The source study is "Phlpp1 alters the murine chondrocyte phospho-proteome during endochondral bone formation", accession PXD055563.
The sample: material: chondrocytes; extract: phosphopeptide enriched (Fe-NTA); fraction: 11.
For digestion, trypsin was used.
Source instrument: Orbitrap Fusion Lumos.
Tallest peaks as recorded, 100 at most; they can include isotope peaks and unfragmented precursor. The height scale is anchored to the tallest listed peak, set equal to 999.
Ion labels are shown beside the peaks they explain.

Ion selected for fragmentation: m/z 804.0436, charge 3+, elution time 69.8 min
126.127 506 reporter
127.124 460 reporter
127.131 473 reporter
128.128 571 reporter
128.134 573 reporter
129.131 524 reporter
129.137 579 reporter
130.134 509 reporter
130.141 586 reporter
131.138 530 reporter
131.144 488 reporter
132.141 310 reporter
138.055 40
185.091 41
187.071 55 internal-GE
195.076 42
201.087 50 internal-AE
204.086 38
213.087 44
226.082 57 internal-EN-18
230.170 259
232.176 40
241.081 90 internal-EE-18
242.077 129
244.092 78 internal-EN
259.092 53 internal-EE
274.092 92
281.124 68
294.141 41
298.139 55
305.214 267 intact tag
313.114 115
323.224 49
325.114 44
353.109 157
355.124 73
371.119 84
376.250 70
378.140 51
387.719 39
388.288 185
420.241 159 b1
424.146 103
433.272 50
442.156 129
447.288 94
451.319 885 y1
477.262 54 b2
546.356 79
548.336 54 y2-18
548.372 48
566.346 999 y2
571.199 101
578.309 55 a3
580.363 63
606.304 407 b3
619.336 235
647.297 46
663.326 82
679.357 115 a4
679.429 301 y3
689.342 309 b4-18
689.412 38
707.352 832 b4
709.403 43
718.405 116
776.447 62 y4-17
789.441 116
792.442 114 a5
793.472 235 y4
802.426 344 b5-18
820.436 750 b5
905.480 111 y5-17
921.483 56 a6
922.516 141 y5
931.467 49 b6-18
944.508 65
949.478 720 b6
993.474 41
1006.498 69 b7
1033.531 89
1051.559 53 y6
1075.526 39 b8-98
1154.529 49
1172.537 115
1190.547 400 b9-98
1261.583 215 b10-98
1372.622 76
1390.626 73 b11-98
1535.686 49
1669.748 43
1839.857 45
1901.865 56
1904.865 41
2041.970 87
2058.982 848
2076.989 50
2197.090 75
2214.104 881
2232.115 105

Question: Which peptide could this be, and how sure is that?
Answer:
1. [+304.2071]-DGETLEGS[+79.9663]DAEENLDK[+304.2071] 0.99

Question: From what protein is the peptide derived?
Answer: Chromodomain-helicase-DNA-binding protein 7 (Chd7, A2AJK6), residues 2938 to 2953.

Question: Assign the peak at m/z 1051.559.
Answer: What appears at m/z 1051.559 is y6, namely the last 6 residues (EENLDK), charge 1+.

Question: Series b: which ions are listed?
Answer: b1, b2, b3, b4, b5, b6 and b7.